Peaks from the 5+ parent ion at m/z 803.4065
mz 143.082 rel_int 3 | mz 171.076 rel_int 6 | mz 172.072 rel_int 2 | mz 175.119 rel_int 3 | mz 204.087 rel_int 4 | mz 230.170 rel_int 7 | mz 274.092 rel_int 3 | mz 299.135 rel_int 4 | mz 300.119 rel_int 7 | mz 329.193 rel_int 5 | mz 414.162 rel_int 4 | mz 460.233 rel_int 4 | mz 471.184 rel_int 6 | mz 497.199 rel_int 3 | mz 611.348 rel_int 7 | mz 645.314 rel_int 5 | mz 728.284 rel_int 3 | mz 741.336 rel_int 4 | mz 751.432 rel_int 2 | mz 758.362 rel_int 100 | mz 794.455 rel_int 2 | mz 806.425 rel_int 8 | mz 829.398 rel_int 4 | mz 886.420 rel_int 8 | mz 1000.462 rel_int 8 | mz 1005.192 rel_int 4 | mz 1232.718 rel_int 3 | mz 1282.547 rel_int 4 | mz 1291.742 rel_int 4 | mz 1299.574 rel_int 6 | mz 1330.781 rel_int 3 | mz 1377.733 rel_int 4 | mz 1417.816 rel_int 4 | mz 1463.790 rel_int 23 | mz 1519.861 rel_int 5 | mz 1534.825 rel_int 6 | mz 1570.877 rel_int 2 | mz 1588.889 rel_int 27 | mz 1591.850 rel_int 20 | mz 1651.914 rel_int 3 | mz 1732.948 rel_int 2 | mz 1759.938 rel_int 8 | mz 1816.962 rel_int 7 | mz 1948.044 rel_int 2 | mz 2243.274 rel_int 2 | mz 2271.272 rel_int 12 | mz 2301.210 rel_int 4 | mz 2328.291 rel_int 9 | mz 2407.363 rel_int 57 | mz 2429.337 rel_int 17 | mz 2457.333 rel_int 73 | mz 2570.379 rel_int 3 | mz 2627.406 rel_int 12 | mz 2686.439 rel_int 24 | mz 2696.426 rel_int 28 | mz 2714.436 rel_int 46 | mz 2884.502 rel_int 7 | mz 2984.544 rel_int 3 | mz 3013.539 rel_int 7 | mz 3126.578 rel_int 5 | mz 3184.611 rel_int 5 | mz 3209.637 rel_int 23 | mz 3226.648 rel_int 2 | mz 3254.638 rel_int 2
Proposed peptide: [TMT6plex]-GFSGLDGAK[TMT6plex]GDAGPAGPK[TMT6plex]GEP[Oxidation]GSP[Oxidation]GENGAP[Oxidation]GQMGPR
Reliability: 0.70
Other contenders: another sequence or form (0.30)
Labelled peaks:
mz 143.082 rel_int 3 ion int. P[Oxidation]G-CO | mz 171.076 rel_int 6 ion int. P[Oxidation]G | mz 172.072 rel_int 2 ion int. NG | mz 175.119 rel_int 3 ion y1 | mz 204.087 rel_int 4 ion unassigned | mz 230.170 rel_int 7 ion tag ion | mz 274.092 rel_int 3 ion unassigned | mz 299.135 rel_int 4 ion int. P[Oxidation]GQ | mz 300.119 rel_int 7 ion int. GEP[Oxidation] | mz 329.193 rel_int 5 ion y3 | mz 414.162 rel_int 4 ion int. P[Oxidation]GEN | mz 460.233 rel_int 4 ion y4 | mz 471.184 rel_int 6 ion int. P[Oxidation]GENG | mz 497.199 rel_int 3 ion unassigned | mz 611.348 rel_int 7 ion unassigned | mz 645.314 rel_int 5 ion y6 | mz 728.284 rel_int 3 ion unassigned | mz 741.336 rel_int 4 ion y7-NH3 | mz 751.432 rel_int 2 ion unassigned | mz 758.362 rel_int 100 ion y7 | mz 794.455 rel_int 2 ion unassigned | mz 806.425 rel_int 8 ion b6 | mz 829.398 rel_int 4 ion y8 | mz 886.420 rel_int 8 ion y9 | mz 1000.462 rel_int 8 ion y10 | mz 1005.192 rel_int 4 ion b26^3+ | mz 1232.718 rel_int 3 ion unassigned | mz 1282.547 rel_int 4 ion y13-NH3 | mz 1291.742 rel_int 4 ion b9 | mz 1299.574 rel_int 6 ion y13 | mz 1330.781 rel_int 3 ion unassigned | mz 1377.733 rel_int 4 ion unassigned | mz 1417.816 rel_int 4 ion unassigned | mz 1463.790 rel_int 23 ion b11 | mz 1519.861 rel_int 5 ion unassigned | mz 1534.825 rel_int 6 ion b12 | mz 1570.877 rel_int 2 ion unassigned | mz 1588.889 rel_int 27 ion unassigned | mz 1591.850 rel_int 20 ion b13 | mz 1651.914 rel_int 3 ion unassigned | mz 1732.948 rel_int 2 ion unassigned | mz 1759.938 rel_int 8 ion b15 | mz 1816.962 rel_int 7 ion b16 | mz 1948.044 rel_int 2 ion unassigned | mz 2243.274 rel_int 2 ion a18 | mz 2271.272 rel_int 12 ion b18 | mz 2301.210 rel_int 4 ion unassigned | mz 2328.291 rel_int 9 ion b19 | mz 2407.363 rel_int 57 ion unassigned | mz 2429.337 rel_int 17 ion a20 | mz 2457.333 rel_int 73 ion b20 | mz 2570.379 rel_int 3 ion b21 | mz 2627.406 rel_int 12 ion b22 | mz 2686.439 rel_int 24 ion a23 | mz 2696.426 rel_int 28 ion b23-H2O | mz 2714.436 rel_int 46 ion b23 | mz 2884.502 rel_int 7 ion b25 | mz 2984.544 rel_int 3 ion unassigned | mz 3013.539 rel_int 7 ion b26 | mz 3126.578 rel_int 5 ion unassigned | mz 3184.611 rel_int 5 ion b28 | mz 3209.637 rel_int 23 ion unassigned | mz 3226.648 rel_int 2 ion unassigned | mz 3254.638 rel_int 2 ion unassigned

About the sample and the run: This sample is of Homo sapiens origin. Experimental condition: material: esophageal biopsy; multiplexed: Barrett's esophagus, paired adjacent normal and non-Barrett's control biopsies. Protease: trypsin. Which instrument? Q Exactive HF-X. The peak lists were processed by MaxQuant, which moves fragments of known charge to their 1+ m/z.